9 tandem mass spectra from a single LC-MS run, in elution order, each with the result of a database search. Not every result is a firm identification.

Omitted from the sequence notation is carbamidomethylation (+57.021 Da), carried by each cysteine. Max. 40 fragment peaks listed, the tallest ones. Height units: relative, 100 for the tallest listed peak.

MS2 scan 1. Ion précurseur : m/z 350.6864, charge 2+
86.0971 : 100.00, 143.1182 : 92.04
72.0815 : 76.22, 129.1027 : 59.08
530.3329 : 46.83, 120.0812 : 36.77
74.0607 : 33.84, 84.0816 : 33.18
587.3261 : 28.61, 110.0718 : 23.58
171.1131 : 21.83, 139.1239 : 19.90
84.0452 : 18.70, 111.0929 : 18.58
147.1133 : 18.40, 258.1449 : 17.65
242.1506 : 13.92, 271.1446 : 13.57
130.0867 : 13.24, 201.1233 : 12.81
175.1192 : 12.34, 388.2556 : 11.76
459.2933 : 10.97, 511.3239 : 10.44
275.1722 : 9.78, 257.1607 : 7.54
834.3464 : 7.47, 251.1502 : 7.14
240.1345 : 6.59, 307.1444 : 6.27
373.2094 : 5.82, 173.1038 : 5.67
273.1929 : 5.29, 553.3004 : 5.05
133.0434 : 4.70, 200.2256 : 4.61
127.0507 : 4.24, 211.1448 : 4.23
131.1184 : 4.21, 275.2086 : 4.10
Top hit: no reliable match

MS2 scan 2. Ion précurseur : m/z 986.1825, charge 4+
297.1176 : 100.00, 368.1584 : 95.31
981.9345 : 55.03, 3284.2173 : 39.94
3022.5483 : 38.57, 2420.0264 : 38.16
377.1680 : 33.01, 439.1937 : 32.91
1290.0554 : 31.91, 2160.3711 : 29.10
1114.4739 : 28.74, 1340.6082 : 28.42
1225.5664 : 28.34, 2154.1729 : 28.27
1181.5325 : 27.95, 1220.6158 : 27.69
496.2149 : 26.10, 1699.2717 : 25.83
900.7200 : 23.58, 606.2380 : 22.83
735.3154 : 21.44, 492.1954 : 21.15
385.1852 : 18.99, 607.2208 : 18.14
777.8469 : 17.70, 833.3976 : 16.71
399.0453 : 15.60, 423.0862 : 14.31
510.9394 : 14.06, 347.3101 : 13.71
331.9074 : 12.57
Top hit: no reliable match

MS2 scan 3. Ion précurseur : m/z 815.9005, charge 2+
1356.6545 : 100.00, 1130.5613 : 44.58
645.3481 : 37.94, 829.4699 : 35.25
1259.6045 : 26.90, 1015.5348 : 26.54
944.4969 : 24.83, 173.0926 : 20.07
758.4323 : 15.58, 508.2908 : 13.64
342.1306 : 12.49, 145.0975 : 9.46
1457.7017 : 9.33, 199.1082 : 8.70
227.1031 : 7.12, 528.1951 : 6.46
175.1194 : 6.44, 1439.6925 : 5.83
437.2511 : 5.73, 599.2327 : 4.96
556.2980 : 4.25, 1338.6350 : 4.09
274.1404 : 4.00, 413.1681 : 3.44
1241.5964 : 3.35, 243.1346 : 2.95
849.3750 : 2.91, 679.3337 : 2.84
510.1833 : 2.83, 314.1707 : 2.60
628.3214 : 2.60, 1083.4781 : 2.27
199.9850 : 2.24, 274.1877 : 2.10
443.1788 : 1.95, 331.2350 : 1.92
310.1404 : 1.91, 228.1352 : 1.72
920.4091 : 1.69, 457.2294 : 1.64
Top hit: unassigned
Seems to contain ions of: TATPEDADAIHAYVR [z=2] - 173.0926 b2, 175.1194 y1, 274.1404 b3, 274.1877 y2, 437.2511 y3, 508.2908 y4, 645.3481 y5, 758.4323 y6, 829.4699 y7, 944.4969 y8, 1015.5348 y9, 1130.5613 y10, 1259.6045 y11, 1356.6545 y12, 1457.7017 y13

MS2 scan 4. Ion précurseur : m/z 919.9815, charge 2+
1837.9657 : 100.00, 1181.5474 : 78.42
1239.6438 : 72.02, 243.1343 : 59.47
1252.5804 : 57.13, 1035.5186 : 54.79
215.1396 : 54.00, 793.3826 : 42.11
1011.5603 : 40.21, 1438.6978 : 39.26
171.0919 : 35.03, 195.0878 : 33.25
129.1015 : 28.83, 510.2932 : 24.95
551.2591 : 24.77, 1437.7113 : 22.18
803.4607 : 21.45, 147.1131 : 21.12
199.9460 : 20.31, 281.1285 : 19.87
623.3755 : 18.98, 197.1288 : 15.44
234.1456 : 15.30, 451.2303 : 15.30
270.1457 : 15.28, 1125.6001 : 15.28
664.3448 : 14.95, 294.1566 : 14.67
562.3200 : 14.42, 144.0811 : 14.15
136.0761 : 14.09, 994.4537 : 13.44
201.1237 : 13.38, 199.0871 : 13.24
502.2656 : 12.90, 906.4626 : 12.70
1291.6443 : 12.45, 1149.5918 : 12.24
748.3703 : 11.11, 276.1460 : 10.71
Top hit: no confident match

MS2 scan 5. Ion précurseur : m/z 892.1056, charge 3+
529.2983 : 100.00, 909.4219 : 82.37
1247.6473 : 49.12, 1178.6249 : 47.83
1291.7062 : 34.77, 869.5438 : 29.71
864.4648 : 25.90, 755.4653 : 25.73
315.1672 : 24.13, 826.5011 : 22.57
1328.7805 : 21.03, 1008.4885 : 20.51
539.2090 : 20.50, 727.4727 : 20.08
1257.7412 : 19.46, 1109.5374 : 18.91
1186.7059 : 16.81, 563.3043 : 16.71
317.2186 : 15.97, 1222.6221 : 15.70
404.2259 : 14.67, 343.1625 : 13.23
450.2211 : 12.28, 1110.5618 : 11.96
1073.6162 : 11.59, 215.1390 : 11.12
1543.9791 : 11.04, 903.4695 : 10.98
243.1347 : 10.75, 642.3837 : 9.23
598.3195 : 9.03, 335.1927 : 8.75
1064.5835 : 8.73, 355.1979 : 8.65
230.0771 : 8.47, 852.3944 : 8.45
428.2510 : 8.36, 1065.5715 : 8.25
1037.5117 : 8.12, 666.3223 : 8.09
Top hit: MSEIYNTTIDQGVLTVGWFDAGTR
Match confidence: 90%
Marked peaks: 404.2259 y4, 666.3223 y6, 852.3944 y7, 909.4219 y8, 1008.4885 y9, 1109.5374 y10, 1222.6221 y11
Apparently also in the isolation window: GFNTAINSLTSILDTSK [z=2] - 335.1927 y3, 450.2211 y4, 563.3043 y5, 864.4648 y8, 1064.5835 y10, 1178.6249 y11, 1291.7062 y12

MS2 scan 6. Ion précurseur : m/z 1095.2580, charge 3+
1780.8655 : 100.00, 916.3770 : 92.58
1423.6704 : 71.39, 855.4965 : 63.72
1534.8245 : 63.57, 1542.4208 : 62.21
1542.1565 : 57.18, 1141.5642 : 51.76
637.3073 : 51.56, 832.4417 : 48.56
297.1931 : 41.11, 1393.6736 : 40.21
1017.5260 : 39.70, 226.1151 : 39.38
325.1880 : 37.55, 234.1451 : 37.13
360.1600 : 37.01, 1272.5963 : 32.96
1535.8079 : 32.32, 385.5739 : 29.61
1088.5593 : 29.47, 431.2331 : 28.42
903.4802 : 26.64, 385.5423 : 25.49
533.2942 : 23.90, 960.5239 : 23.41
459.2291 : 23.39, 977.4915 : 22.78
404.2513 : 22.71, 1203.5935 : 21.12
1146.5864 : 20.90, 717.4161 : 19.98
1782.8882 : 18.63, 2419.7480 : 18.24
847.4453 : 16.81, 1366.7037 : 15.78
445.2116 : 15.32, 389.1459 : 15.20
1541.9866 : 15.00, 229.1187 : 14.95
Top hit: no reliable match

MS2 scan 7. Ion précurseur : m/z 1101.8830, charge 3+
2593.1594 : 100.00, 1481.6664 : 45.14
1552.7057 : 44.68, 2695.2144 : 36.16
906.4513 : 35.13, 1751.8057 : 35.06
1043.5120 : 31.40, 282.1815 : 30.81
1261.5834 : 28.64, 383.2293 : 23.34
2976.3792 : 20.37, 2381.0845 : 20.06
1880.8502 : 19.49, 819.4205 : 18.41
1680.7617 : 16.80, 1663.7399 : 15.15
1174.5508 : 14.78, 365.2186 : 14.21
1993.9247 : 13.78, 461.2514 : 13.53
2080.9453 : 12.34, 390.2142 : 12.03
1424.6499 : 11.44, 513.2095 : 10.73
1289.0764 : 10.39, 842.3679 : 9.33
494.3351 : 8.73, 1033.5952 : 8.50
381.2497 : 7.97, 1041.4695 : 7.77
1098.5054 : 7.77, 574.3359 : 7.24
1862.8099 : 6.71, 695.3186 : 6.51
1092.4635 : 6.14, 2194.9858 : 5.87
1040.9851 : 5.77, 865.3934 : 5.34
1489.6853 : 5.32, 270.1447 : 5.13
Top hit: unassigned

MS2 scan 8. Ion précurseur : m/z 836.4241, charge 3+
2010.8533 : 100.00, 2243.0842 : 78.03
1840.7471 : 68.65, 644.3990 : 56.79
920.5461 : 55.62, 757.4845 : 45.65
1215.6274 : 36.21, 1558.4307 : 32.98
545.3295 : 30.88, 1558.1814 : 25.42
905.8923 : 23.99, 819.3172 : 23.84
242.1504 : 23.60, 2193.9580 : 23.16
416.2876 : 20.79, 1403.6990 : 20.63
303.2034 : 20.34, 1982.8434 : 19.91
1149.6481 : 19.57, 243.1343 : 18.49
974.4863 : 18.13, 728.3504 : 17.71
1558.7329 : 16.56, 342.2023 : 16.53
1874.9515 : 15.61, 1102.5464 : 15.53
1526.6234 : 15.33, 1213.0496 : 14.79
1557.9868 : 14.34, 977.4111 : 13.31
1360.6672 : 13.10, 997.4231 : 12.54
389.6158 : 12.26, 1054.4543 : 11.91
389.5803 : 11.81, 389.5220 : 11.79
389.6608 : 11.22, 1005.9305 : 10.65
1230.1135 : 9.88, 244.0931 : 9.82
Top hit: IEDYLASIAQGMIQFVCVQHGK
Match confidence: 90%
Marked peaks: 243.1343 b2, 728.3504 y6, 974.4863 y8, 1102.5464 y9, 1215.6274 y10, 1403.6990 y12

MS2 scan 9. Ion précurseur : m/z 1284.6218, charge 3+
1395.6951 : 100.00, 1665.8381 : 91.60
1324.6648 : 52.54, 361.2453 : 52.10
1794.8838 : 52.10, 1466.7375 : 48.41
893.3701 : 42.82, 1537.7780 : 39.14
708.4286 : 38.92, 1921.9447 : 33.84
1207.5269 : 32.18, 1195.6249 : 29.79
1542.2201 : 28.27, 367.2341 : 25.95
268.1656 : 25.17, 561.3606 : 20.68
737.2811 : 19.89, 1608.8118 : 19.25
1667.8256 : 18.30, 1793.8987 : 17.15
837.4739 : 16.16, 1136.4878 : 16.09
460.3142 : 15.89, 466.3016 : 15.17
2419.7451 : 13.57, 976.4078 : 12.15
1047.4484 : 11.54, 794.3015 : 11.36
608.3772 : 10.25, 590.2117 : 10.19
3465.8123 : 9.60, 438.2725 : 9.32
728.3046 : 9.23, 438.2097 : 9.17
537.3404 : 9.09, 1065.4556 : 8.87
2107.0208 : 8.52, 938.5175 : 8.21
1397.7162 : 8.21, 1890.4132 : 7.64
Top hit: no peptide assigned

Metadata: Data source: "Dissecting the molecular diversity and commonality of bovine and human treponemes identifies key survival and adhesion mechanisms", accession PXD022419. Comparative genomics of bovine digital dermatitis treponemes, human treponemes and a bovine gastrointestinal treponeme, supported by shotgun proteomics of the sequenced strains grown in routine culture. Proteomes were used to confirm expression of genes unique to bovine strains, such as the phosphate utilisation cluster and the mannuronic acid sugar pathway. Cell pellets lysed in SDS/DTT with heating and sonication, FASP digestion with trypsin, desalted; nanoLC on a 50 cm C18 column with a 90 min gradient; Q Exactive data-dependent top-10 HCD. Enzyme used for proteolysis: trypsin. The instrument used was Q Exactive.